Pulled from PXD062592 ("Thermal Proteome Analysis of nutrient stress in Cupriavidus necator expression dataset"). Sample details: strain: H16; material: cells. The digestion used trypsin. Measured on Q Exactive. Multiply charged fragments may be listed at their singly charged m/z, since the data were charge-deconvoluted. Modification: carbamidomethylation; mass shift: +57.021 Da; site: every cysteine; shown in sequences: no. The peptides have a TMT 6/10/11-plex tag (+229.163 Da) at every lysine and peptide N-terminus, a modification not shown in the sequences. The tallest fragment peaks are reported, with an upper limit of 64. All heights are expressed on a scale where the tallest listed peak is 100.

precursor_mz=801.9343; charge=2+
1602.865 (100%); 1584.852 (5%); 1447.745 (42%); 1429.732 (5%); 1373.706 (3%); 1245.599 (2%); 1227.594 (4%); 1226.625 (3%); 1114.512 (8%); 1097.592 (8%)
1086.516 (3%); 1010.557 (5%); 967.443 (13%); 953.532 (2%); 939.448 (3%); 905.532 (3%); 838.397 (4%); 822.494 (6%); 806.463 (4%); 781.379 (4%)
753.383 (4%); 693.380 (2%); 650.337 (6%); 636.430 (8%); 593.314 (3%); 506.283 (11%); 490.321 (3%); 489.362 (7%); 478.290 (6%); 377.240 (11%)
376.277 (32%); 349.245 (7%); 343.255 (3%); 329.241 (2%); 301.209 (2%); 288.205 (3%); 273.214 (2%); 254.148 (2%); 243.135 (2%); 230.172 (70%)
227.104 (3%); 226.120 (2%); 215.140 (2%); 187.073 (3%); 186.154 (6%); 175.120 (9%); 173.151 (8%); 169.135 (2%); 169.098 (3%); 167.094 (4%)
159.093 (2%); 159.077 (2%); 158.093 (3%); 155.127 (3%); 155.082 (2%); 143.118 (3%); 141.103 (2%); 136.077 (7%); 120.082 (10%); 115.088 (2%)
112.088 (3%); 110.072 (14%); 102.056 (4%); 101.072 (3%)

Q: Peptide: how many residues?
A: A total of 10 residues.

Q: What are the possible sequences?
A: FESGMGEFLK
ID confidence: confident, 99%

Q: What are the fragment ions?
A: 102.056 -> immonium E, 120.082 -> immonium F, 230.172 -> tag ion, 349.245 -> a1+, 376.277 -> y1+, 377.240 -> b1+, 478.290 -> a2+, 489.362 -> y2+, 506.283 -> b2+, 593.314 -> b3+, 636.430 -> y3+, 650.337 -> b4+, 753.383 -> a5+, 781.379 -> b5+, 822.494 -> y5+, 838.397 -> b6+, 939.448 -> a7+, 953.532 -> y6+, 967.443 -> b7+, 1010.557 -> y7+, 1086.516 -> a8+, 1097.592 -> y8+, 1114.512 -> b8+, 1226.625 -> y9+, 1227.594 -> b9+, 1602.865 -> p+